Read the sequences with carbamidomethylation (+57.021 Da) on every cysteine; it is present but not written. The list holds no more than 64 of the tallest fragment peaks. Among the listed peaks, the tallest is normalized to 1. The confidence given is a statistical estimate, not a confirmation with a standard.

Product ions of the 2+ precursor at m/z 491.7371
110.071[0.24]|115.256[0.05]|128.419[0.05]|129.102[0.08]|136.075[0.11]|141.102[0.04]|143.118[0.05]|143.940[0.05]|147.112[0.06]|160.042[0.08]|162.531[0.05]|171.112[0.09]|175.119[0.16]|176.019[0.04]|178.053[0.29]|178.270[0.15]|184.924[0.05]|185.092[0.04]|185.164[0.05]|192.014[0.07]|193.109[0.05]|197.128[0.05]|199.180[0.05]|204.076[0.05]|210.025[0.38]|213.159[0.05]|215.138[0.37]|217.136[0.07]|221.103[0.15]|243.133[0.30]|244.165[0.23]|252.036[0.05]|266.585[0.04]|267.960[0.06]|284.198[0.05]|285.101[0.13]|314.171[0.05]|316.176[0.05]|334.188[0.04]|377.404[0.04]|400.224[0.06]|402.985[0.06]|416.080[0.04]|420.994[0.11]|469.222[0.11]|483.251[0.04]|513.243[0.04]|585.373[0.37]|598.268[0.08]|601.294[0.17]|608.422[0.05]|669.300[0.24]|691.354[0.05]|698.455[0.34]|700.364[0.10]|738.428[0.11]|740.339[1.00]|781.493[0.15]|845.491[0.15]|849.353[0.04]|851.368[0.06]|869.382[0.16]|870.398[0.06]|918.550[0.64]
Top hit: LEAAEMYR 99%
Explained intensity: 32%
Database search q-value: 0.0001
Source protein: Uridine 5'-monophosphate synthase (Umps, P13439)
Location: 460-467
Taxon: Mus musculus
Neutral mass: 981.460 Da
Fragment annotation:
m/z 740.339: y6
m/z 215.138: a2
m/z 243.133: b2
m/z 669.300: y5
m/z 175.119: y1
m/z 869.382: y7
m/z 136.075: imm. Y
m/z 469.222: y3
m/z 598.268: y4
m/z 851.368: y7-H2O
m/z 314.171: b3

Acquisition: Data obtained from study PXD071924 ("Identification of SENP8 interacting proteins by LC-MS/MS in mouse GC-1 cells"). Taxonomy: Mus musculus. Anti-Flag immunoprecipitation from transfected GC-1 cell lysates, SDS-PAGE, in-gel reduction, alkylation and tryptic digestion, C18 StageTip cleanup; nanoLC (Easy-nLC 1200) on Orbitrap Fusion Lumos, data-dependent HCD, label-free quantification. Sample conditions: strain: GC-1 spermatogonial cell line; material: cell lysate; extract: anti-Flag immunoprecipitation, in-gel digest. Peptides were produced with trypsin as the protease. Which instrument? Orbitrap Fusion Lumos. Charge deconvolution was applied to those fragments whose charge was readable.